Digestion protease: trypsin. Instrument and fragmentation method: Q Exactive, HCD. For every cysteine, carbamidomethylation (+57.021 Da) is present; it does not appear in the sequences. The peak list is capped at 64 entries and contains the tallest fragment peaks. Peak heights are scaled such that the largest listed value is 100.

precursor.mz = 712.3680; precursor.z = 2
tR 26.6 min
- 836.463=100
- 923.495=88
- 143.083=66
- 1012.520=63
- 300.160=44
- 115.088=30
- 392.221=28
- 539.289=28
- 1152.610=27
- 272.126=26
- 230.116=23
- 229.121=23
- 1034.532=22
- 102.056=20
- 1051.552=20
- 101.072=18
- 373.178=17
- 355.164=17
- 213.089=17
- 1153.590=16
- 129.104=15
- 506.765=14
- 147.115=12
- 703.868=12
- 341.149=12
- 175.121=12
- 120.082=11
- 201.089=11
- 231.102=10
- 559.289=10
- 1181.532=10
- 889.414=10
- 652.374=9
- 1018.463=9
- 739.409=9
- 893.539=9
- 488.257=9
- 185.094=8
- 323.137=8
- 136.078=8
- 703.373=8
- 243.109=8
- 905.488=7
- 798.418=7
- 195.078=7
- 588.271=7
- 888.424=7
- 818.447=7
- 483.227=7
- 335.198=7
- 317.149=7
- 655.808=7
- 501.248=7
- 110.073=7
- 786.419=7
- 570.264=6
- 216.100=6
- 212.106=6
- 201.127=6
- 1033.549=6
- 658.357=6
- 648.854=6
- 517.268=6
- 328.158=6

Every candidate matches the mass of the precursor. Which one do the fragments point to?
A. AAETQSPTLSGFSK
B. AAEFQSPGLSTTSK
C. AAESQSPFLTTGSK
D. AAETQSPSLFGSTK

D. Matched b and y ions stand at 10 for A, 5 for B, 5 for C and 14 for D.

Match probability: 0.99
Identified fragments:
- Imm-Q, 101.07
- Imm-E, 102.06
- a2, 115.09
- Imm-F, 120.08
- y1-H2O, 129.10
- b2, 143.08
- y1, 147.12
- int. SP, 185.09
- int. AE, 201.09
- int. SL, 201.13
- int. TQ-H2O, 212.11
- int. ET-H2O, 213.09
- int. QS, 216.10
- int. TQ, 230.12
- int. ET, 231.10
- b3, 272.13
- int. TQS, 317.15
- y3, 335.20
- b4-H2O, 355.16
- b4, 373.18
- y4, 392.22
- b5-H2O, 483.23
- y5, 539.29
- b6-H2O, 570.26
- b6, 588.27
- y6, 652.37
- y7, 739.41
- y8-H2O, 818.45
- y8, 836.46
- y9-H2O, 905.49
- y9, 923.50
- y10-H2O, 1033.55
- y10-NH3, 1034.53
- y10, 1051.55
- y11, 1152.61